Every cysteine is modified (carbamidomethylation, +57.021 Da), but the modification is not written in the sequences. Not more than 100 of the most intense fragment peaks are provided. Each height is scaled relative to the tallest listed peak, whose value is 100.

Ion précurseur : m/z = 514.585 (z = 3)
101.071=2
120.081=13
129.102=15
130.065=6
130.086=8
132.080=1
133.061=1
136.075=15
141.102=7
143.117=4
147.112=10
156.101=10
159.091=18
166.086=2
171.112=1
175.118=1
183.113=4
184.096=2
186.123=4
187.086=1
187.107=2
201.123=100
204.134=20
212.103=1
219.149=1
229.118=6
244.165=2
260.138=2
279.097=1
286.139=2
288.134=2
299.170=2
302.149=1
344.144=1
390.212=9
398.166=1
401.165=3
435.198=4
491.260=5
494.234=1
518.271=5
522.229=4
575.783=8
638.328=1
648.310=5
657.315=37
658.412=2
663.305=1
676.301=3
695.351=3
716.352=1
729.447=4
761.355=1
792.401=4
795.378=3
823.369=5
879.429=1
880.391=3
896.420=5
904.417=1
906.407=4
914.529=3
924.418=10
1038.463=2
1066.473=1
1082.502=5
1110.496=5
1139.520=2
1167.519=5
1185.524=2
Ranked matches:
* DIYDRSPGFTWGK (almost certain)
Modifications: none
Theoretical neutral mass: 1540.7310 Da
Intensity explained: 71%
Backbone bonds with an ion: 11 of 12
Measured neutral mass: 1540.733 Da
Peak identities:
- 120.081: immonium F
- 129.102: y1-H2O
- 130.086: y1-NH3
- 136.075: immonium Y
- 147.112: y1
- 159.091: immonium W
- 186.123: y2-H2O
- 187.107: y2-NH3
- 201.123: a2
- 204.134: y2
- 229.118: b2
- 260.138: internal TW-CO
- 279.097: internal YD
- 288.134: internal TW
- 302.149: internal PGF
- 390.212: y3
- 435.198: internal YDR
- 491.260: y4
- 518.271: y9 2+
- 522.229: internal YDRS
- 575.783: y10 2+
- 638.328: y5
- 648.310: y11-H2O 2+
- 657.315: y11 2+
- 663.305: b5
- 695.351: y6
- 792.401: y7
- 879.429: y8
- 904.417: b8
Likely co-fragmented peptide: LGQAGIDLLK (2+, m/z 514.31): b2 171.112, b3 299.170, y6 658.412, y7 729.447, y9 914.529

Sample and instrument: Sample details: organism: Arabidopsis thaliana; strain: Col-0; material: purified chloroplasts from rosette leaves; time: about 9 weeks after sowing; medium: potting mix, short day (10 h light); extract: PreOmics iST lysis, S-trap tryptic digest. The protein sample was treated with trypsin for digestion. Peptides were fragmented with HCD and the spectra were recorded on Q Exactive HF.